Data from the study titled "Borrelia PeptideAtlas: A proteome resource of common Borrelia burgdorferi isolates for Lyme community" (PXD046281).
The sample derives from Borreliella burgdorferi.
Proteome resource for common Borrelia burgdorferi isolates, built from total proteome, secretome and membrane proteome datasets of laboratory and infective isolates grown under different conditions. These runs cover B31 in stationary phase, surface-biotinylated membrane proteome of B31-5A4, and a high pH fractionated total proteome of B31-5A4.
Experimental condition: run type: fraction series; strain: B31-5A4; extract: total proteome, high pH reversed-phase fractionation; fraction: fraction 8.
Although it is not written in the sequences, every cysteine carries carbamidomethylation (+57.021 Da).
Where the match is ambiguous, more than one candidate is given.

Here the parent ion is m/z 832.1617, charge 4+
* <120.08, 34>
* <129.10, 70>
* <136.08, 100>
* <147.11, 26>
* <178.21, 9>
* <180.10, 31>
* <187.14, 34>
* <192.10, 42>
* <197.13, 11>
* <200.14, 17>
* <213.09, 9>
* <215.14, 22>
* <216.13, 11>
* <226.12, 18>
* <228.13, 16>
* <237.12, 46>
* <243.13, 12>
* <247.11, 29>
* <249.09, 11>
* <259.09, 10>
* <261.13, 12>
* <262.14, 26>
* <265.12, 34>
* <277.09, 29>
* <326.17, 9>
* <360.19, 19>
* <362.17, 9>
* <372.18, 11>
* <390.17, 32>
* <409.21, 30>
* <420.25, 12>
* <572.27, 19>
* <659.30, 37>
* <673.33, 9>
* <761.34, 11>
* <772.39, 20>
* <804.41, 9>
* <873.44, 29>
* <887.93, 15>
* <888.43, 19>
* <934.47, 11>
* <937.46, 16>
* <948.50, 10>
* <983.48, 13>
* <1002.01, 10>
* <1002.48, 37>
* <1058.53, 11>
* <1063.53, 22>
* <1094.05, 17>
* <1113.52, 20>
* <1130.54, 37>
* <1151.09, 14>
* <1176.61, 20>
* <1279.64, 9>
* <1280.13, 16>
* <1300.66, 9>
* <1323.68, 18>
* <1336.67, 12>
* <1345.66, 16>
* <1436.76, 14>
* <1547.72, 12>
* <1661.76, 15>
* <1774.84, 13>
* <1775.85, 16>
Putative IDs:
- YTIM[+15.9949]ELEELANKVLNSDSKQETLSYFDK as its M+1 isotope (confidence 0.90)
Mods: oxidation on M4 | Molecular formula: C146H230N34O52S | Share of listed intensity explained: 77% | Backbone bonds with an ion: 18 of 27 | Observed mass: 3324.618 Da (M+1 peak) | Order taken from the database: Y1-T2, I3-L6, E7-L9, N11-K12, S16-D17, S18-K19
Annotated peaks: 147.11 = y1 +K | 262.14 = y2 +D | 409.21 = y3 +F | 572.27 = y4 +Y | 659.30 = y5 +S | 772.39 = y6 +L | 873.44 = y7 +T | 1002.48 = y8 +E | 1130.54 = y9 +Q | 1345.66 = y11 +SK | 673.33 = y11^2 | 1547.72 = y13 +SD | 1661.76 = y14 +N | 1774.84 = y15 +L | 887.93 = y15^2 | 937.46 = y16^2 +V | 1058.53 = y18^2 +NK | 1094.05 = y19^2 +A | 1279.64 = y22^2 +EEL | 265.12 = b2 +YT | 129.10 = y1-H2O | 1113.52 = y9-NH3 | 247.11 = b2-H2O | 360.19 = b3-H2O | 237.12 = a2 | 187.14 = internal TI-CO | 197.13 = internal TI-H2O | 200.14 = internal LN-CO | 215.14 = internal TI | 216.13 = internal SK | 228.13 = internal LN | 243.13 = internal EL | 249.09 = internal M[+15.9949]E-CO | 259.09 = internal EE | 261.13 = internal IM[+15.9949] | 277.09 = internal M[+15.9949]E | 362.17 = internal TIM[+15.9949] | 372.18 = internal ELE | 390.17 = internal IM[+15.9949]E | 120.08 = imm. F | 136.08 = imm. Y | 888.43 = y15^2 M+1 | 1280.13 = y22^2 M+1 | 1775.85 = y15 M+1